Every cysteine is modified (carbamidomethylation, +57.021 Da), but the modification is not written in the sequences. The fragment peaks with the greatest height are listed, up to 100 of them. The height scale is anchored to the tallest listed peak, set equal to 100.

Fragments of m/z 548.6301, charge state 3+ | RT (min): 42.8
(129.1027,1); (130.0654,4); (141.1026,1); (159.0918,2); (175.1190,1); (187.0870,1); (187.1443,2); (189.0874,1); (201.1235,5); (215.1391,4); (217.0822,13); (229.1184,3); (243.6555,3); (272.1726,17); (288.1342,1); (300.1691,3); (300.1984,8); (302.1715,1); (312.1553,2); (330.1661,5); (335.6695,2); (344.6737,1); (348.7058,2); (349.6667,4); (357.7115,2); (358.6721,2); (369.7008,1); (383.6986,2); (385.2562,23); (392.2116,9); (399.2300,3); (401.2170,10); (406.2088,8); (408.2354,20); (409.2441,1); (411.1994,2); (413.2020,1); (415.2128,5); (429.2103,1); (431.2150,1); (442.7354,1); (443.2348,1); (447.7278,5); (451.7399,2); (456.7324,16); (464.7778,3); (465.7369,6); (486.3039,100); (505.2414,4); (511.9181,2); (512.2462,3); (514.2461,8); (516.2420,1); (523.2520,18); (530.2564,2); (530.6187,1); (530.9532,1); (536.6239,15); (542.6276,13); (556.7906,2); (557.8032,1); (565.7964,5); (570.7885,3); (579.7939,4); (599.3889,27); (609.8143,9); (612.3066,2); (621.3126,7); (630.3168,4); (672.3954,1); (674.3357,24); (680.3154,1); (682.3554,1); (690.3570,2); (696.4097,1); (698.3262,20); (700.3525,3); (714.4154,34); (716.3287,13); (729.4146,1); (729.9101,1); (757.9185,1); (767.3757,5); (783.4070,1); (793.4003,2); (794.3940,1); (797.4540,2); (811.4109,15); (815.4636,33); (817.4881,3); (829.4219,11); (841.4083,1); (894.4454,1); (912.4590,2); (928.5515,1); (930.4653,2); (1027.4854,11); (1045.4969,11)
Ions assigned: 486.3039 (y4), 714.4154 (y6), 815.4636 (y7), 599.3889 (y5), 385.2562 (y3), 698.3262 (b6-H2O), 408.2354 (y7++), 523.2520 (b9++), 272.1726 (y2), 456.7324 (b8-H2O++), 811.4109 (b7-H2O), 542.6276 (p-H2O+++), 217.0822 (internal TD), 829.4219 (b7), 1027.4854 (b9-H2O), 1045.4969 (b9), 401.2170 (a4), 406.2088 (b7-H2O++), 300.1984 (y5++), 514.2461 (b9-H2O++), 621.3126 (b11-H2O++), 465.7369 (b8++), 330.1661 (internal ITD), 415.2128 (b7++), 201.1235 (internal DI-CO), 349.6667 (b6-H2O++), 579.7939 (b10++), 630.3168 (b11++), 215.1391 (internal IT), 300.1691 (internal WI), 512.2462 (b5-H2O), 243.6555 (y4++), 399.2300 (y7-H2O++), 570.7885 (b10-H2O++), 229.1184 (internal DI), 464.7778 (y8++), 912.4590 (b8-H2O), 159.0918 (imm W), 797.4540 (y7-H2O), 357.7115 (y6++), 930.4653 (b8), 411.1994 (b4-H2O), 358.6721 (b6++), 530.2564 (b5), 348.7058 (y6-H2O++), 187.1443 (internal IT-CO), 312.1553 (internal ITD-H2O), 729.9101 (y12++ isotope), 729.4146 (y12++), 429.2103 (b4), 431.2150 (internal TDIT), 175.1190 (y1), 928.5515 (y8), 757.9185 (y13++), 288.1342 (internal TW), 516.2420 (internal WITD), 189.0874 (internal TD-CO), 672.3954 (y11++), 696.4097 (y6-H2O)
Possible peptides: {"EGNKTWITDITLPR": "99%"}
Modified residues: none
Chemical formula: C73H118N20O23
Calculated monoisotopic mass: 1642.8679 Da
Error: +0.4 ppm
Cleavages seen: 13 of 13
Neutral mass: 1642.868 Da
Order not fixed by the main ion series: none

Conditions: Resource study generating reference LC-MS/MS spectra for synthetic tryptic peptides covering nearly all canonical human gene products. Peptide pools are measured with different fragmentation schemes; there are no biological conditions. Experimental condition: run type: standard. Fragmentation method: HCD. These are synthetic peptides, not a digest.